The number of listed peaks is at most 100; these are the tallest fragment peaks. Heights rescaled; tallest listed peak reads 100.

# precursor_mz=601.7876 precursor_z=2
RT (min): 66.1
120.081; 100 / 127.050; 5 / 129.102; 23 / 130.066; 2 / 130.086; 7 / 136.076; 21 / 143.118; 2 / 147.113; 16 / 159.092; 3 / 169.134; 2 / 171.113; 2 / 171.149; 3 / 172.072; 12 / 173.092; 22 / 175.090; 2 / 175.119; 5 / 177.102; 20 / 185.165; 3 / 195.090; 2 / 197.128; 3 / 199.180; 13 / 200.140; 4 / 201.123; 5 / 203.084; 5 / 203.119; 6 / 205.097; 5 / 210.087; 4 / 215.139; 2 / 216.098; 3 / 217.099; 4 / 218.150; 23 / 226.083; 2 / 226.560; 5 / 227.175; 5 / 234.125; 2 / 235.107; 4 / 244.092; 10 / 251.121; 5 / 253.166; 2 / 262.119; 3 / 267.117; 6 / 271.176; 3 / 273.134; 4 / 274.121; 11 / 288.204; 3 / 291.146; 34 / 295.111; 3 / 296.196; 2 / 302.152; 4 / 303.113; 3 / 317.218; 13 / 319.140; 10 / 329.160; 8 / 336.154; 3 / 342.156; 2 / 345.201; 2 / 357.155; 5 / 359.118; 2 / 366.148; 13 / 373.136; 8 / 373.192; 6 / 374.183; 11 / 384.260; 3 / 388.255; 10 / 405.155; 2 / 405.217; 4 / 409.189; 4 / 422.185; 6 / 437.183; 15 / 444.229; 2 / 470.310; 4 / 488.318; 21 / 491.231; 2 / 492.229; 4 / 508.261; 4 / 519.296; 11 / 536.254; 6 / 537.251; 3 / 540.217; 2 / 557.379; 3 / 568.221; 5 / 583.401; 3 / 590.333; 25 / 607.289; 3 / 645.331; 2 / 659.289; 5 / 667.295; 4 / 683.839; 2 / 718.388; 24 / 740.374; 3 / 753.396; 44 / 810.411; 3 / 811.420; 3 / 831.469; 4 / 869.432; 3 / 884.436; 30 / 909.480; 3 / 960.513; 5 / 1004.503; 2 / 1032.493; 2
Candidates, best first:
1. GGGFMYAMAVAK [99%]
Modifications: none | Elemental formula: C54H83N13O14S2 | Matched intensity: 62% | Bonds covered: 9 of 11 | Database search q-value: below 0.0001 | From protein: Zn-dependent protease-like protein (Ferpe_1908, H9UEL4) | Taxon: Fervidobacterium pennivorans | Precursor neutral mass: 1201.561 Da | Cleavage: one end was not made by the enzyme
Annotated peaks: 120.081 is imm. F, 129.102 is y1-H2O, 130.086 is y1-NH3, 136.076 is imm. Y, 143.118 is internal AV-CO, 147.113 is y1, 171.113 is internal AV, 172.072 is b3, 175.090 is internal AM-CO, 177.102 is internal GF-CO, 200.140 is y2-H2O, 201.123 is y2-NH3, 203.084 is internal AM, 205.097 is internal GF, 218.150 is y2, 235.107 is internal YA, 262.119 is internal GGF, 267.117 is internal MY-CO, 274.121 is internal AMA, 291.146 is a4, 295.111 is internal MY, 302.152 is internal MAV, 317.218 is y3, 319.140 is b4, 366.148 is internal MYA, 373.192 is internal AMAV, 388.255 is y4, 437.183 is internal YAMA, 519.296 is y5, 536.254 is y10-NH3++, 590.333 is y6, 753.396 is y7, 884.436 is y8

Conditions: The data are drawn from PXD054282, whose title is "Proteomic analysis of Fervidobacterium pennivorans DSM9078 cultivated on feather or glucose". Taxonomy: Fervidobacterium pennivorans DSM 9078. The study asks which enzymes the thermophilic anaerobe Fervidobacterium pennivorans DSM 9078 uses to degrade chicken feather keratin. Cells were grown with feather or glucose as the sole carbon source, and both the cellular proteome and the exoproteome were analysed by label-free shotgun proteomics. Sample details: strain: DSM 9078; genome: CP003260. The proteins were cleaved with trypsin. Spectrometer: Orbitrap Exploris 480.